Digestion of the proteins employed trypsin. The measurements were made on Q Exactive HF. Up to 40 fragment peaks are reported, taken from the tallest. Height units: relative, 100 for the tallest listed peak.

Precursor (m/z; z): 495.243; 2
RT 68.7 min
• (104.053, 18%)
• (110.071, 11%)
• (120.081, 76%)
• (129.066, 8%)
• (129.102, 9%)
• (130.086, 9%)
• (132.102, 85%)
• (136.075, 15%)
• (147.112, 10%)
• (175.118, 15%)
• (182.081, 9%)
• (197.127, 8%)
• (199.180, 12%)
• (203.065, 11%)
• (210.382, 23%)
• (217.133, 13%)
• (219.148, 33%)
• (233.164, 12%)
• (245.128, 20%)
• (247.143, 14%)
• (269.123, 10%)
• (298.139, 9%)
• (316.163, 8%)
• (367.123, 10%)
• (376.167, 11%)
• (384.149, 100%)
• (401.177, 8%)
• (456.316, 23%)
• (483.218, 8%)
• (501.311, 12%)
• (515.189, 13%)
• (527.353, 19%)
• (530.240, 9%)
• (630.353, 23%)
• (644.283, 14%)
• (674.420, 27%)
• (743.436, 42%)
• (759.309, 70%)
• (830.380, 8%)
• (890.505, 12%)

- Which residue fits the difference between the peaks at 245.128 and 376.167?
  Gap 131.039: methionine (M), residue mass 131.040.

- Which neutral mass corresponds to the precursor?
  The value is 988.471 Da, the product of (m/z − 1.00728) and 2.

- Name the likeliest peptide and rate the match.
  FPMPGNDVI [almost certain, 99%]

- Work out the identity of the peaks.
  104.05 [immonium M], 120.08 [immonium F], 132.10 [y1], 217.13 [a2], 245.13 [b2], 269.12 [PGN internal], 376.17 [b3], 384.15 [PGND internal], 483.22 [PGNDV internal], 530.24 [b5], 644.28 [b6], 759.31 [b7]

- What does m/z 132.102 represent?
  The ion at m/z 132.102 is y1, corresponding to the last residue (I), charge 1+.

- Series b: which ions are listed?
  b2, b3, b5, b6 and b7.

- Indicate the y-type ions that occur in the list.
  y1.